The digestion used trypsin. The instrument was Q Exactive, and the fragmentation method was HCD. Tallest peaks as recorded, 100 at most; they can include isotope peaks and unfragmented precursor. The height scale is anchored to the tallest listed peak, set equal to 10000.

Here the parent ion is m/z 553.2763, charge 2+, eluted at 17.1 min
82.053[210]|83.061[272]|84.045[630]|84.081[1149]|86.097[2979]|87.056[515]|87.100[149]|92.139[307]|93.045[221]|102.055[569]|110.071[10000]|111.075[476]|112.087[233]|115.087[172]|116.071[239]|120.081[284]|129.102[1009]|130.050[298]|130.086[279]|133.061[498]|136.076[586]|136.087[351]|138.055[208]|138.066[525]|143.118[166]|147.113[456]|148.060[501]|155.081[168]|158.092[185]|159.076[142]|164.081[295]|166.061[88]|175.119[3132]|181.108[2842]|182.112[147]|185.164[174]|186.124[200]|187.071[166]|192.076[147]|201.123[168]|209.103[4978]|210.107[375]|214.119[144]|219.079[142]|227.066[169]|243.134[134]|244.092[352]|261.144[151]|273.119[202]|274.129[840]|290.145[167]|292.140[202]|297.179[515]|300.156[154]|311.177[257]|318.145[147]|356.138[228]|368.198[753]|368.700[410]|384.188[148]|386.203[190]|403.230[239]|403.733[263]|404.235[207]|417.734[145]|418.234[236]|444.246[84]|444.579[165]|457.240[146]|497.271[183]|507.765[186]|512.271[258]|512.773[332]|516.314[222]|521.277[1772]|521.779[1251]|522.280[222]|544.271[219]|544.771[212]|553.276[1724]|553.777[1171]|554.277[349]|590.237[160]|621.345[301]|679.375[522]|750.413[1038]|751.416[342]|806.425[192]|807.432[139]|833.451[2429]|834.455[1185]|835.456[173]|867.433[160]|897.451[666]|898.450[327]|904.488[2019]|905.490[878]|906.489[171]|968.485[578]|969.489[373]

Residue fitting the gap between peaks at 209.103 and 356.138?
The residue mass of methionine (M) with oxidation is 147.035, which matches the gap of 147.035.

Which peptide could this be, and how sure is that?
1. HAM(ox)AYLLDR, secure

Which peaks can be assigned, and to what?
86.097 imm(L/I)
87.100 imm(L/I) 13C
110.071 imm(H)
111.075 imm(H) 13C
112.087 imm(R-NH3)
136.076 imm(Y)
158.092 y_1-NH3
175.119 y_1
181.108 a_2
182.112 a_2 13C
209.103 b_2
210.107 b_2 13C
219.079 int(AM(ox))
273.119 y_2-NH3
290.145 y_2
292.140 b_3-CH4SO
356.138 b_3
386.203 y_3-NH3
403.230 y_3
516.314 y_4
521.277 parent-CH4SO(2+)
521.779 parent-CH4SO(2+) 13C
522.280 parent-CH4SO(2+) 13C2
544.271 parent-H2O(2+)
544.771 parent-H2O(2+) 13C
553.276 parent(2+)
553.777 parent(2+) 13C
554.277 parent(2+) 13C2
590.237 b_5
679.375 y_5
750.413 y_6
751.416 y_6 13C
833.451 y_7-CH4SO
834.455 y_7-CH4SO 13C
835.456 y_7-CH4SO 13C2
867.433 b_8-CH4SO
897.451 y_7
898.450 y_7 13C
904.488 y_8-CH4SO
905.490 y_8-CH4SO 13C
906.489 y_8-CH4SO 13C2
968.485 y_8
969.489 y_8 13C